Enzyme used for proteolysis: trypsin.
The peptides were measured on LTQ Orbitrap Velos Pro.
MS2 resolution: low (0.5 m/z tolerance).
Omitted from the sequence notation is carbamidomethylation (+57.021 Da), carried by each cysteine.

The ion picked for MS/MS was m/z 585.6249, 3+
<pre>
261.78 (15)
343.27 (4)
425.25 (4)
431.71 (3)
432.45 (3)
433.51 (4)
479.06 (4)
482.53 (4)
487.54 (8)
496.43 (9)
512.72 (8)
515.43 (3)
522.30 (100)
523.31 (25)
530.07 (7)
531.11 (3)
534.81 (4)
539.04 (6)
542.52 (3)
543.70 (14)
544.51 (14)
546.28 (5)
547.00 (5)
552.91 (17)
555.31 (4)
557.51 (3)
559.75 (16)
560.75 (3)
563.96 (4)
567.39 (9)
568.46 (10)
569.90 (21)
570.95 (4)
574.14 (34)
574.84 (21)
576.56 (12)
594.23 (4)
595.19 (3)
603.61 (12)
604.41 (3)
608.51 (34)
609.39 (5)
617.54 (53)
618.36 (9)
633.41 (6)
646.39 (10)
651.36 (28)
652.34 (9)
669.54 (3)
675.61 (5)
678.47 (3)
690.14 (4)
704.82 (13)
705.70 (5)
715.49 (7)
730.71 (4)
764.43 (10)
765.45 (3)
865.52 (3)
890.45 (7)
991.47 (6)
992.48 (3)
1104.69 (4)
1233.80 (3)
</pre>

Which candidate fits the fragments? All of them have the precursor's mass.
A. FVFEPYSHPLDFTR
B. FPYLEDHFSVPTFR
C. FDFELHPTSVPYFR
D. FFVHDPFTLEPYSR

Option D. Ion types: b and y; matched: 6 for A, 5 for B, 3 for C and 18 for D.

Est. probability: 99%
Identified fragments: 261.78 y4²⁺, 425.25 y3, 433.51 y7²⁺, 487.54 b8-H2O²⁺ or y12³⁺, 496.43 b8²⁺, 522.30 y4, 523.31 y4 M+1, 552.91 b9²⁺, 555.31 y9²⁺, 608.51 b10-H2O²⁺, 617.54 b10²⁺, 633.41 y5-H2O, 646.39 b5, 651.36 y5, 652.34 y5 M+1, 764.43 y6, 765.45 y6 M+1, 865.52 y7, 890.45 b7, 991.47 b8, 992.48 b8 M+1, 1104.69 b9